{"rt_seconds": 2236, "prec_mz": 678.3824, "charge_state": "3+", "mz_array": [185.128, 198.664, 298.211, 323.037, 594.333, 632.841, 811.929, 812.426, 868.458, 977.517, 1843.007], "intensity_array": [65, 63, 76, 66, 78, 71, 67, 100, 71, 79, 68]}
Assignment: LAILSSLAYGGIIKDEDVR - uncertain, 60%; or something else - uncertain, 40%
Observed mass: 2032.125 Da
Interpreted peaks: 185.13 is b2+ | 298.21 is b3+ | 632.84 is y11++ | 811.93 is y15++ | 812.43 is y15++ iso1 | 868.46 is y16++

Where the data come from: The sample is from Eubacterium maltosivorans. Sample conditions: material: cells; medium: basal medium with 2.5 g/L peptone and 2.5 g/L yeast extract; time: late exponential phase. Enzyme: trypsin. MS/MS on Orbitrap Exploris 480, fragmentation by HCD.